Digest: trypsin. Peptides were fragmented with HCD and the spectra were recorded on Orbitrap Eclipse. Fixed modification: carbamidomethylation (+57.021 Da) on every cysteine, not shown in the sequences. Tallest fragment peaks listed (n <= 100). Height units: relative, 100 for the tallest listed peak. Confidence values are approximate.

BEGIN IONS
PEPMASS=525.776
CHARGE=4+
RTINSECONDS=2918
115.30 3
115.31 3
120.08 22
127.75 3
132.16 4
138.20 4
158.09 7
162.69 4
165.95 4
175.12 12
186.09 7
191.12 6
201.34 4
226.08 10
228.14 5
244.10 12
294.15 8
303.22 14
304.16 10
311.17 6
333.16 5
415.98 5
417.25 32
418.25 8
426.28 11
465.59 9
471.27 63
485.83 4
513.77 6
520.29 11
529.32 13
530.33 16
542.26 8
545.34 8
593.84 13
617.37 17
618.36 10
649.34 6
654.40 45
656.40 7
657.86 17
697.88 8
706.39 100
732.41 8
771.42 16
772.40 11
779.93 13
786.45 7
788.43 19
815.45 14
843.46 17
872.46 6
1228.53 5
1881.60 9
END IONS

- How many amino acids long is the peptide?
  Peptide length = 17 residues.

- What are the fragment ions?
  706.39 -> y11²⁺, 471.27 -> y11³⁺, 120.08 -> imm(F), 788.43 -> y6, 657.86 -> y10²⁺, 771.42 -> y12-NH3²⁺, 815.45 -> y13²⁺, 303.22 -> y2, 593.84 -> y9²⁺, 779.93 -> y12²⁺, 529.32 -> y8²⁺, 244.10 -> b2, 175.12 -> y1, 520.29 -> y12³⁺, 226.08 -> b2-H2O, 542.26 -> b5, 545.34 -> y4, 697.88 -> y11-NH3²⁺, 186.09 -> internal-NA, 158.09 -> y1-NH3, 872.46 -> y14²⁺, 649.34 -> y10-NH3²⁺, 228.14 -> internal-NI, 333.16 -> internal-NAF

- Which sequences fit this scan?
  ENINAFPQEIRQDLEKR
P(correct): 0.99
Likely also present: IRGVIDMGNSLIER/3 at m/z 524.96, with 304.16 -> y2, 417.25 -> y3, 426.28 -> b4, 530.33 -> y4, 617.37 -> y5, 654.40 -> b6